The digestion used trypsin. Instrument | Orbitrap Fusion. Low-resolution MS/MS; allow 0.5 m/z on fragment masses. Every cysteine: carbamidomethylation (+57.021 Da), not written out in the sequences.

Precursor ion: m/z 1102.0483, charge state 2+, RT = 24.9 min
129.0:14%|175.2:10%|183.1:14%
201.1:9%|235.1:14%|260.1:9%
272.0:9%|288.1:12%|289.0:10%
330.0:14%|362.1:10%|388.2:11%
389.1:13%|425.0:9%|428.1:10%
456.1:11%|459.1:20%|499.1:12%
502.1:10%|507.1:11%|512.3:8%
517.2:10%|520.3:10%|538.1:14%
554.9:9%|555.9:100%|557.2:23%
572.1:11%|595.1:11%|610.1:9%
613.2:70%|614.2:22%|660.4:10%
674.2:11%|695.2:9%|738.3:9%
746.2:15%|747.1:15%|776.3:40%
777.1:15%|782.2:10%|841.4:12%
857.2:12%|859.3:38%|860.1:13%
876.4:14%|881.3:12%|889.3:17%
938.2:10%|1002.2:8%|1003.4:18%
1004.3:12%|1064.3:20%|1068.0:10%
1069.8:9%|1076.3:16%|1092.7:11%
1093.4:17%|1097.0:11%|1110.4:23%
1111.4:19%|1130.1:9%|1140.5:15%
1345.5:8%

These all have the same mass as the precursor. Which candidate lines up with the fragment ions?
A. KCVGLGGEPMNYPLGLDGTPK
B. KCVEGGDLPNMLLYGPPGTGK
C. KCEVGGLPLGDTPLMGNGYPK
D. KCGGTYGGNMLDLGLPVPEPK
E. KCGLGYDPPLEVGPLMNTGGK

Selected: B, KCVEGGDLPNMLLYGPPGTGK.

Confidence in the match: firm
Peak assignments:
| m/z | ion |
|---|---|
| 362.1 | y4+ |
| 459.1 | y5+ |
| 613.2 | y7+ |
| 776.3 | y8+ |
| 889.3 | y9+ |
| 388.2 | b3+ |
| 517.2 | b4+ |
| 746.2 | b7+ |
| 859.3 | b8+ |
| 129.0 | y1-H2O+ |
| 538.1 | y6-H2O+ |
| 272.0 | b2-NH3+ |
| 499.1 | b4-H2O+ |
| 555.9 | y6+ or b5-H2O+ |
| 777.1 | y8+ M+1 |
| 860.1 | b8+ M+1 |